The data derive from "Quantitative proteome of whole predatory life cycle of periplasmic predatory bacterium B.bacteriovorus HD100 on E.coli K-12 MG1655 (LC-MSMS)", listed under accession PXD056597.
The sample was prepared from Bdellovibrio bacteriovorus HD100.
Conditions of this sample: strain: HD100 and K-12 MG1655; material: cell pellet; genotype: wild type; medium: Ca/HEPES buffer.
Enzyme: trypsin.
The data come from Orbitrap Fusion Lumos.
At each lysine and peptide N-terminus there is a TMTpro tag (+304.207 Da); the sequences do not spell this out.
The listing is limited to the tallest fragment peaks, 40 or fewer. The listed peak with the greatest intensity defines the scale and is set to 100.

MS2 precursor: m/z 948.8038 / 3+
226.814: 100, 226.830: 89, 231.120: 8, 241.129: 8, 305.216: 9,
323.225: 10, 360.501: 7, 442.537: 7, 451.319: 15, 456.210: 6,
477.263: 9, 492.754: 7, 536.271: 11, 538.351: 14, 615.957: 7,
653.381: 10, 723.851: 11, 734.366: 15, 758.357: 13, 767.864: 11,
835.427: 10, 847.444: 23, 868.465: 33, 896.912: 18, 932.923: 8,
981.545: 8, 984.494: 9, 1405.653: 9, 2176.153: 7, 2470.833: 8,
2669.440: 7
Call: GDQEIHSLM[Oxidation]DSMQAISQDSK
ID confidence: 0.80
Alternative assignments: GDQEIHSLMDSM[Oxidation]QAISQDSK [0.15]
Same sequence; the site is what is uncertain.
Measured neutral mass: 2843.390 Da
Identified fragments, assuming the first:
| m/z | ion |
|---|---|
| 451.319 | y1 |
| 538.351 | y2 |
| 653.381 | y3 |
| 868.465 | y5 |
| 981.545 | y6 |
| 477.263 | b2 |
| 734.366 | b4 |
| 847.444 | b5 |
| 984.494 | b6 |
| 492.754 | b6++ |
| 536.271 | b7++ |
| 723.851 | b10++ |
| 896.912 | b13++ |
| 758.357 | b11-H2O++ |
| 305.216 | intact tag |